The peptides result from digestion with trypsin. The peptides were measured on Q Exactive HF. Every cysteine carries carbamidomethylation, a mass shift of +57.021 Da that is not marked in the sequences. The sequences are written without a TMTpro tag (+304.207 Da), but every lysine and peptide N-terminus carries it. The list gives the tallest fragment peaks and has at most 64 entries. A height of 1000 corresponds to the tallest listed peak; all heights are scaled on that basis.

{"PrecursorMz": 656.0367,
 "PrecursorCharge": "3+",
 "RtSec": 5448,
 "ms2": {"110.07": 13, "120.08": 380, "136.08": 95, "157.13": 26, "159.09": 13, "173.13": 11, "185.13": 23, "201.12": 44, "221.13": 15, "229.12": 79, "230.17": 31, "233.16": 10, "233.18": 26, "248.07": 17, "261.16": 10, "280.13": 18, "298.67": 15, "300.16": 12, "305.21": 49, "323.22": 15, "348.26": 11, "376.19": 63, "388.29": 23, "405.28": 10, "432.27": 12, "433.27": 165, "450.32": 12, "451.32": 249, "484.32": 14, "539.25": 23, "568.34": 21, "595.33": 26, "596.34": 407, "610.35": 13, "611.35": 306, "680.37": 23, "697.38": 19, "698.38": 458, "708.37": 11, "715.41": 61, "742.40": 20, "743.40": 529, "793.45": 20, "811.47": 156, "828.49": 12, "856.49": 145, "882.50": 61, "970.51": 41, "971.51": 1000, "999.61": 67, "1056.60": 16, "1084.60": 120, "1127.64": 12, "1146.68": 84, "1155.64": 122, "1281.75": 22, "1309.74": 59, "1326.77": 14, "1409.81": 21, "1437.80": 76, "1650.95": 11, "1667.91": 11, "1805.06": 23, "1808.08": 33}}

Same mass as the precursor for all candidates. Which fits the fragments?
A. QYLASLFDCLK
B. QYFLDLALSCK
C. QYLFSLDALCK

The answer is B, QYFLDLALSCK.

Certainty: confident
Fragment matches:
| m/z | ion |
|---|---|
| 120.08 | immonium F |
| 136.08 | immonium Y |
| 157.13 | LA-CO internal |
| 173.13 | LS-CO internal |
| 185.13 | LA internal |
| 201.12 | LS internal |
| 229.12 | LD internal |
| 233.16 | FL-CO internal |
| 248.07 | SC internal |
| 261.16 | FL internal |
| 300.16 | DLA internal |
| 305.21 | tag ion |
| 376.19 | FLD internal |
| 405.28 | a1 |
| 433.27 | b1 |
| 451.32 | y1 |
| 539.25 | YFLD internal |
| 568.34 | a2 |
| 596.34 | b2 |
| 611.35 | y2 |
| 680.37 | y3-H2O |
| 698.38 | y3 |
| 715.41 | a3 |
| 743.40 | b3 |
| 793.45 | y4-H2O |
| 811.47 | y4 |
| 828.49 | a4 |
| 856.49 | b4 |
| 882.50 | y5 |
| 971.51 | b5 |
| 1056.60 | a6 |
| 1084.60 | b6 |
| 1127.64 | a7 |
| 1155.64 | b7 |